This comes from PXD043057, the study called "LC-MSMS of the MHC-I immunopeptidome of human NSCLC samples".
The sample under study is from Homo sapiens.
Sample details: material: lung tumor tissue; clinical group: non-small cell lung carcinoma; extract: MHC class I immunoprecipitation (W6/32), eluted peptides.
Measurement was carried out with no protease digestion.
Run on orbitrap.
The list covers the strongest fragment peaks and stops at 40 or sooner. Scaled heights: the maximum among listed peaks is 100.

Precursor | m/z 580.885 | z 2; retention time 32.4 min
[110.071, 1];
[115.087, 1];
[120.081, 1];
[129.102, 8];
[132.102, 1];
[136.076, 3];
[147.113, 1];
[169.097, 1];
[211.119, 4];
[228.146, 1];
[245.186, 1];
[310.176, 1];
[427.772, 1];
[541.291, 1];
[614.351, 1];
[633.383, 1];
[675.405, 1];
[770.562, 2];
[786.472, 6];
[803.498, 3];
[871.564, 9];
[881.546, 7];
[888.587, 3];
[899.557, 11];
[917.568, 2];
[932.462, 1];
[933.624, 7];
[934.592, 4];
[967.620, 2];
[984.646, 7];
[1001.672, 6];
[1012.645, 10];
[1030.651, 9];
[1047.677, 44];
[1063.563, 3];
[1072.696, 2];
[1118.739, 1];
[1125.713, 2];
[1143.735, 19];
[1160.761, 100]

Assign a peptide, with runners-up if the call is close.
{"ARYKRKLLI": "99%"}

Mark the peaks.
* 132.102 = y1
* 136.076 = immonium Y
* 211.119 = b2-NH3
* 228.146 = b2
* 245.186 = y2
* 675.405 = b5
* 770.562 = y6
* 786.472 = b6-NH3
* 803.498 = b6
* 899.557 = b7-NH3
* 933.624 = y7
* 1012.645 = b8-NH3
* 1072.696 = y8-NH3
* 1160.761 = prec

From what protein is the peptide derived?
Histone RNA hairpin-binding protein (SLBP, Q14493), residues 93 to 101.

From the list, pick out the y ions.
y1, y2, y6 and y7.